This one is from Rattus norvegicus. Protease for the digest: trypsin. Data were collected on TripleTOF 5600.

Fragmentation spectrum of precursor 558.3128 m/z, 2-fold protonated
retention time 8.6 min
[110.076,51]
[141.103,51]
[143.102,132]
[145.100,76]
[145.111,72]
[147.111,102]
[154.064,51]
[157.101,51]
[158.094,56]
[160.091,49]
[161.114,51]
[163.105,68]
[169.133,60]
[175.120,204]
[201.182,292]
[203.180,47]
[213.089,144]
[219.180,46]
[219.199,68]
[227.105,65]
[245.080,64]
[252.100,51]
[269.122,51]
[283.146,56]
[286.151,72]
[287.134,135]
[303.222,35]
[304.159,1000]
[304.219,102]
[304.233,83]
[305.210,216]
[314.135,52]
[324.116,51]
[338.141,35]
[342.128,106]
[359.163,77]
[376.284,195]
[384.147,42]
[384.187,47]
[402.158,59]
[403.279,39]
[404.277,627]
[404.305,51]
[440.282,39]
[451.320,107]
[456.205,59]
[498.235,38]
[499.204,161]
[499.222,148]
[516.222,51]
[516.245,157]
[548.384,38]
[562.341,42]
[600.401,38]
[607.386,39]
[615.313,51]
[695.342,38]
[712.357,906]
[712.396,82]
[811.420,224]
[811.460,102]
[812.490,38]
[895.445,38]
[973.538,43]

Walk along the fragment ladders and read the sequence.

Precursor (2+) at m/z 558.3128: neutral mass 1114.611 Da.

y ions: C-terminus first, starting mass water plus a proton (19.018):
y1 175.120: +156.102 = R
y2 304.159: +129.039 = E
y4 516.245: +212.086 = a gap (could be D + P, in either order)
y5 615.313: +99.068 = V
y6 712.357: +97.044 = P
Difference between MH+ and the last y ion: 403.26 = V with the terminal +304.21

b series, N-terminal residue first, counted from a proton (1.007):
b1 404.277: +403.270 = V with the terminal +304.21
b3 600.401: +196.124 = a gap (could be P + V, in either order)
b5 812.490: +212.089 = a gap (could be D + P, in either order)
(MH+ - H2O) less the final b ion: 285.12 = an open gap

These singly charged ions give only part of the sequence: (+304.21)-VPV[gap 212.089]ER.

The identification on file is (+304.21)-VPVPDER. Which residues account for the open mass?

212.089: PD, 212.080 by calculation
Whole peptide: calculated 1114.629 Da, measured 1114.611.

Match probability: 99%
What each peak is: 304.16 -> y2; 712.36 -> y6; 404.28 -> b1; 305.21 -> tag ion; 175.12 -> y1; 376.28 -> a1; 516.25 -> y4; 499.22 -> y4-NH3; 213.09 -> internal PD; 287.13 -> y2-NH3; 342.13 -> internal PDE; 286.15 -> y2-H2O; 402.16 -> y3-NH3; 158.09 -> y1-NH3; 324.12 -> internal PDE-H2O; 615.31 -> y5; 498.24 -> y4-H2O; 695.34 -> y6-NH3; 812.49 -> b5; 600.40 -> b3